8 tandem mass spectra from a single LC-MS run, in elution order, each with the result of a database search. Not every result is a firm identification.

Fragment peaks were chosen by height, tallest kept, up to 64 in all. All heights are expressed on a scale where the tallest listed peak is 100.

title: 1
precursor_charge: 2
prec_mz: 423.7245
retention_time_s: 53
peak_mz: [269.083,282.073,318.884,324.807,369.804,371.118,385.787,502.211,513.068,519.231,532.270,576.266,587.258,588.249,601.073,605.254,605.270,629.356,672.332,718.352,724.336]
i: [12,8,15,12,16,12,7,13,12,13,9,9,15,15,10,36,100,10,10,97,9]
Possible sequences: no peptide assigned

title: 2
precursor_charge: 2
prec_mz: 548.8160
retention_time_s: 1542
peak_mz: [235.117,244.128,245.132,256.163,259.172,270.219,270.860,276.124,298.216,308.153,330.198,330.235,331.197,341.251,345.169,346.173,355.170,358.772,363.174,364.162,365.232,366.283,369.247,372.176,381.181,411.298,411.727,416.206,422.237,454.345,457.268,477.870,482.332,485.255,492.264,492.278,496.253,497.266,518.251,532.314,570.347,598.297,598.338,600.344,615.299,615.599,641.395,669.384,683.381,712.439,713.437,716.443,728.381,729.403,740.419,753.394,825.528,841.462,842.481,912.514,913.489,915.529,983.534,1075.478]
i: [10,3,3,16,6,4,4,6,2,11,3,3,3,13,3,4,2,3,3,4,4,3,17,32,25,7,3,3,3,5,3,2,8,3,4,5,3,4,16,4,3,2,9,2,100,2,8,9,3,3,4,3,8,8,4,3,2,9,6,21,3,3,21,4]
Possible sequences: unassigned

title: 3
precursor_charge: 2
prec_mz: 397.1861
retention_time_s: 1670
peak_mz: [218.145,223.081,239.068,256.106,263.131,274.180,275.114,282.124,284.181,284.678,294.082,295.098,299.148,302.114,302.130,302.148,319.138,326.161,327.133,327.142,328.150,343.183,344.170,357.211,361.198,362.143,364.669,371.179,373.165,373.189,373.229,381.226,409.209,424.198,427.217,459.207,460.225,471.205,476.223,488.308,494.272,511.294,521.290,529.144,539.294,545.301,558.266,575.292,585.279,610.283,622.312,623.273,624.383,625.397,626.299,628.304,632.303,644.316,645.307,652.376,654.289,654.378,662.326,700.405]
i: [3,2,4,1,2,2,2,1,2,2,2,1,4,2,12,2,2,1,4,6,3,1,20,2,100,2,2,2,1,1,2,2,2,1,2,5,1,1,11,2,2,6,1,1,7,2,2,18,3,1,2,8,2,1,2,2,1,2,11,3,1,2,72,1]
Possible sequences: unidentified

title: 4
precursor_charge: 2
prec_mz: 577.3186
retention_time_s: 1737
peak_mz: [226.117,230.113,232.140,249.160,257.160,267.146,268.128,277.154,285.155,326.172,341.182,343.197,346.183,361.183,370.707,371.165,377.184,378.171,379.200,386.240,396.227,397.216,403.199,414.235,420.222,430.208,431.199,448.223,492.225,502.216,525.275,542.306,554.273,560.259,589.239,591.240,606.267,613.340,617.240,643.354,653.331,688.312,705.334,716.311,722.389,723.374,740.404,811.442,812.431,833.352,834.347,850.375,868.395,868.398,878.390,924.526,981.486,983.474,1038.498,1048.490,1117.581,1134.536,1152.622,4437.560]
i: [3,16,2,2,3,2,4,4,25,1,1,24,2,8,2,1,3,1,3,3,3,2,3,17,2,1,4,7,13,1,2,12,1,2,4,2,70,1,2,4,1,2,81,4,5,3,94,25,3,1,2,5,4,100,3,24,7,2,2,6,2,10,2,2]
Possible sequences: no peptide assigned
Several fragments fit a peptide of similar m/z: NGLYVNMEGR, charge 2, m/z 576.78; its peaks: 232.140 [y2]; 285.155 [b3]; 361.183 [y3]; 492.225 [y4]; 606.267 [y5]; 705.334 [y6]; 868.398 [y7]; 981.486 [y8]; 1038.498 [y9]

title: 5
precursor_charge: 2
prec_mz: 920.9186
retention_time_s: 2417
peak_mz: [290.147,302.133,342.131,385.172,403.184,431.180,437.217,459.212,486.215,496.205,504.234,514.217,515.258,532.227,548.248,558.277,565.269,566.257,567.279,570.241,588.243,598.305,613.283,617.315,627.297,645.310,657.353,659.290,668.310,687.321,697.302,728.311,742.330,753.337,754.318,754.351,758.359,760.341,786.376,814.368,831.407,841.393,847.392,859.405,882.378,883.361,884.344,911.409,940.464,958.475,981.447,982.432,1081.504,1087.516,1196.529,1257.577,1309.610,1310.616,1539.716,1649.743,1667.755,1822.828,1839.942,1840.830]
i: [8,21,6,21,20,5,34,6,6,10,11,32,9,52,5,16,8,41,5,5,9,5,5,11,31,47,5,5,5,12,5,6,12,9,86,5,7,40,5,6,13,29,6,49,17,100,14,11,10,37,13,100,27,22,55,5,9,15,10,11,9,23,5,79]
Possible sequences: none found
Several fragments fit a peptide of similar m/z: TAETELDVVEGMQFDR, charge 2, m/z 920.42; its peaks: 290.147 [y2]; 302.133 [b3]; 403.184 [b4]; 437.217 [y3]; 532.227 [b5]; 565.269 [y4]; 645.310 [b6]; 753.337 [y6]; 760.341 [b7]; 859.405 [b8]; 882.378 [y7]; 958.475 [b9]; 981.447 [y8]; 1087.516 [b10]; 1667.755 [y14]

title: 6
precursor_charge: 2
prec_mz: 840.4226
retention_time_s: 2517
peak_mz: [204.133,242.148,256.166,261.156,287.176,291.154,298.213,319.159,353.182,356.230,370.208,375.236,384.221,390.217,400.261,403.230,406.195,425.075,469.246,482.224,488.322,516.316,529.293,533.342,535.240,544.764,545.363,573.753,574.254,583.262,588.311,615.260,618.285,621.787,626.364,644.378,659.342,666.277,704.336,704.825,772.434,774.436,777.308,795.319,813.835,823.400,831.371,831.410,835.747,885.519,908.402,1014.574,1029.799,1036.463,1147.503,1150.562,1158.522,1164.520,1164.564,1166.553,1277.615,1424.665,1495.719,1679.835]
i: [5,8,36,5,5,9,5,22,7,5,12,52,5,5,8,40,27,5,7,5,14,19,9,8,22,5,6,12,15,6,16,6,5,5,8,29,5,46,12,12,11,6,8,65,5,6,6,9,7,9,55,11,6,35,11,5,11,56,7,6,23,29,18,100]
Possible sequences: not identified
Several fragments fit a peptide of similar m/z: LAAFLQQLEMESNGK, charge 2, m/z 839.93; its peaks: 204.133 [y2]; 256.166 [b3]; 516.316 [b5]; 644.378 [b6]; 772.434 [b7]; 885.519 [b8]

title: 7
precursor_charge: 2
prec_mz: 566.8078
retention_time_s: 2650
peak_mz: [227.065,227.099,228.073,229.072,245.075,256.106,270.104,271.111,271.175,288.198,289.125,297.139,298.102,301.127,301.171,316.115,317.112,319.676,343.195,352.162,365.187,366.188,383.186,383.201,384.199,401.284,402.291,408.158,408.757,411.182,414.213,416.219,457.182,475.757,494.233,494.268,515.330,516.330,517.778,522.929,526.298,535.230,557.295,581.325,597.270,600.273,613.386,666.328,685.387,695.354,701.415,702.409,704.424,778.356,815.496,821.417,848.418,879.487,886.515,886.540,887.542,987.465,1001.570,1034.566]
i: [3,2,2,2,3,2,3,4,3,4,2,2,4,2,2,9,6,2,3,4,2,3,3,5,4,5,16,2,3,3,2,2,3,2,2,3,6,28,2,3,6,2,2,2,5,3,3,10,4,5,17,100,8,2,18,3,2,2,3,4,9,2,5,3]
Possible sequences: no confident match

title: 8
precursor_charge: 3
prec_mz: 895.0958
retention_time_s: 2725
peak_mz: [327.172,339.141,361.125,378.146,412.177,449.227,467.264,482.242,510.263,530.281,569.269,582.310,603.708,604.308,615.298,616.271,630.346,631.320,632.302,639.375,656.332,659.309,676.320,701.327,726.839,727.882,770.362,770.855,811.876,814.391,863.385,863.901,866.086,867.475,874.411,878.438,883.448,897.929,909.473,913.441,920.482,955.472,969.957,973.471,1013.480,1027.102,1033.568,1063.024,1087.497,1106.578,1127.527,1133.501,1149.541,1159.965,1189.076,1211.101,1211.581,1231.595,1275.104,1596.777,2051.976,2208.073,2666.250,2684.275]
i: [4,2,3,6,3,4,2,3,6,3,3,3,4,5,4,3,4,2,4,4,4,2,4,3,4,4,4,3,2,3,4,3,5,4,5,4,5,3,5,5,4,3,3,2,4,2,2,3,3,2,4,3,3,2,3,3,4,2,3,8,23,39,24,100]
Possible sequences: not identified
Several fragments fit a peptide of similar m/z: FNNVGVNLVWSHLDDVVDDNPASR, charge 3, m/z 894.77; its peaks: 631.320 [b6]; 659.309 [y6]; 1087.497 [y10]; 2051.976 [y18]; 2208.073 [y20]

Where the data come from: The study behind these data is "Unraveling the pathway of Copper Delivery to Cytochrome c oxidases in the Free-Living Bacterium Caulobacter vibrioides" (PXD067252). Origin (species): Caulobacter vibrioides NA1000. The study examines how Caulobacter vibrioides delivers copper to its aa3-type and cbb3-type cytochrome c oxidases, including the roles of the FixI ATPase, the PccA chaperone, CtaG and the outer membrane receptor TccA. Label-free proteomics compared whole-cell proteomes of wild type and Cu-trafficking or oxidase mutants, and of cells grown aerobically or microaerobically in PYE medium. Recorded for this sample: strain: NA1000; material: whole cells. Protein digestion was performed with trypsin. Data acquired on timsTOF Pro.